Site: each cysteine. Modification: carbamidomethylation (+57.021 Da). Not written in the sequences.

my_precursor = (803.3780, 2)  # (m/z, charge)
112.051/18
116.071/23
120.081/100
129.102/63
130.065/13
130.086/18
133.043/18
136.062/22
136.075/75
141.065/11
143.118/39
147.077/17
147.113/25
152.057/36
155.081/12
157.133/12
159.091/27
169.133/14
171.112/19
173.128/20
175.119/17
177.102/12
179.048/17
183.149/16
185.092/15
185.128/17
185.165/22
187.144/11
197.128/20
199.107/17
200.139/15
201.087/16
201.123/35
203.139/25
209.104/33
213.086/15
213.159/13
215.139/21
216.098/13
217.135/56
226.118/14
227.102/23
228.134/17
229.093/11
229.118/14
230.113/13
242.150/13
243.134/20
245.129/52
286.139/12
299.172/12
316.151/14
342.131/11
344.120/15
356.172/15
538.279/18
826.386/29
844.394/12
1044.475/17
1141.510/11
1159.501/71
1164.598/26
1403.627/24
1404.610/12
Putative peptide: AHFSISNSAEDPFIA
Assignment confidence: likely
Competing matches: none in contention
Observed mass: 1604.741 Da
Peak assignments:
120.081: imm F
185.128: y2-H2O
203.139: y2
209.104: b2
342.131: internal EDP
356.172: b3
538.279: b5-H2O
826.386: b8-H2O
844.394: b8
1044.475: b10
1159.501: b11
1403.627: b13

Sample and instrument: Material from Mus musculus was analysed. Recorded for this sample: strain: NOD; material: pancreatic islets. The digesting enzyme was trypsin. Instrument = timsTOF. Where isotope peaks gave a fragment's charge, it was converted to its singly charged m/z.